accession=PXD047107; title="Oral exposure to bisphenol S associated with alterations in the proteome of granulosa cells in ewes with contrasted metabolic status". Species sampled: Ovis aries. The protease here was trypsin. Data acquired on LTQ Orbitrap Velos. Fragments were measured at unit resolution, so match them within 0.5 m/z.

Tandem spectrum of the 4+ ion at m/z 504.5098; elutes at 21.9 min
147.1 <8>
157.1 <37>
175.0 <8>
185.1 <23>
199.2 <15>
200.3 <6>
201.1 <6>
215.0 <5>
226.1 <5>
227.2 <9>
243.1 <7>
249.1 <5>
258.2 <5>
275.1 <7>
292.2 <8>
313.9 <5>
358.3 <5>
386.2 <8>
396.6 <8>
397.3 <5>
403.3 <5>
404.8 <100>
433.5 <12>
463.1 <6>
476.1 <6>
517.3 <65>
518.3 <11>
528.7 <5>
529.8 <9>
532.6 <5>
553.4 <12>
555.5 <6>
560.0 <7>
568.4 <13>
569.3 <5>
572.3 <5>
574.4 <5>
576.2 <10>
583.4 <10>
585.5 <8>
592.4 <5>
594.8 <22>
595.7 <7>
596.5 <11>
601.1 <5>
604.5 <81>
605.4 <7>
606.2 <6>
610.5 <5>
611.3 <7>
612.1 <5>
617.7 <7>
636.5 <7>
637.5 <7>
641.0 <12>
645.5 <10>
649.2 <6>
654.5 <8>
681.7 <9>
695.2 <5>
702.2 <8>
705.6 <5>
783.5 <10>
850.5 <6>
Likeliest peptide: ALEHK(cam)VDLEDYKNQQK 45%; ALEH(cam)KVDLEDYKNQQK 15%
Measured neutral mass: 2014.010 Da
Labelled peaks (first sequence): y1 at 147.1; y3 at 403.3; y4 at 517.3; y5 at 645.5; y6++ at 404.8; y9++ at 583.4; y10++ at 641.0; b2 at 185.1; b5 at 636.5; b7 at 850.5; b10++ at 604.5; y2-NH3 at 258.2; y3-NH3 at 386.2; a2 at 157.1; y4 M+1 at 518.3